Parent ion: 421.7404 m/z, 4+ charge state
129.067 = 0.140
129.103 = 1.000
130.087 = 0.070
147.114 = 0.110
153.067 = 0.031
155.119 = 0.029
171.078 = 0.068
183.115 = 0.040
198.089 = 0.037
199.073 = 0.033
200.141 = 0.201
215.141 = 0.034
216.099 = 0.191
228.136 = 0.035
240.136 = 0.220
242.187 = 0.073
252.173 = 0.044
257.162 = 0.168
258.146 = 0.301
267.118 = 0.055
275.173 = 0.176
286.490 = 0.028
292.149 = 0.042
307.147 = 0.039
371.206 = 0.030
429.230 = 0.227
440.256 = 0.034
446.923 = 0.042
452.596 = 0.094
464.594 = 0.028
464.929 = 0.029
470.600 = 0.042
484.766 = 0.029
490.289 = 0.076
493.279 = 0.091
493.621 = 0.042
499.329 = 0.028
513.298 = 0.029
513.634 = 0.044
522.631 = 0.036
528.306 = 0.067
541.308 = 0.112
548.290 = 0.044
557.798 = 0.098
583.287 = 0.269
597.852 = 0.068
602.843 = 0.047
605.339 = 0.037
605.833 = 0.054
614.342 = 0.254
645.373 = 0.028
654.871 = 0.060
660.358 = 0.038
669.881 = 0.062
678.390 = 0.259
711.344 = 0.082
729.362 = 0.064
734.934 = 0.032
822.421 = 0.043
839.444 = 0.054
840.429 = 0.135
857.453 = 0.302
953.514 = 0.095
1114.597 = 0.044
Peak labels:
mz,ion
147.114,y1+
275.173,y2+
645.373,y5+
857.453,y7+
429.230,y7++
286.490,y7+++
493.279,y8++
1114.597,y9+
557.798,y9++
614.342,y10++
678.390,y11++
452.596,y11+++
734.934,y12++
490.289,y12+++
528.306,y13+++
216.099,b2+
470.600,b12+++
129.103,y1-H2O+
130.087,y1-NH3+
257.162,y2-H2O+
258.146,y2-NH3+
839.444,y7-H2O+
840.429,y7-NH3+
484.766,y8-NH3++
605.339,y10-H2O++
605.833,y10-NH3++
669.881,y11-NH3++
198.089,b2-H2O+
199.073,b2-NH3+
440.256,b4-NH3+
200.141,NI-CO internal
228.136,NI internal
242.187,IK internal
371.206,DRV internal
499.329,KIEK internal
583.287,PDRVD internal
711.344,PDRVDQ internal
Assignment: TNIKIEKPDRVDQK
P(correct): 99%
Mods: none | Monoisotopic mass: 1682.9315 Da | Explained intensity: 76% | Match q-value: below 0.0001 | Protein's organism: Trichoplusia ni | Measured neutral mass: 1682.932 Da | Order not shown by the fragments: P8-D9, R10-D12

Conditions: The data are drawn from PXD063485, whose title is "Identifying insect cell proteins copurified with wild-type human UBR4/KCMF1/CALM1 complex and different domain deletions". The sample was obtained from Trichoplusia ni. Conditions of this sample: strain: High Five cells; material: purified recombinant human UBR4/KCMF1/CALM1 complex with copurified insect proteins; extract: HisTrap affinity and size-exclusion purification. Proteolytic enzyme: trypsin. Measured on Orbitrap Exploris 480 (HCD).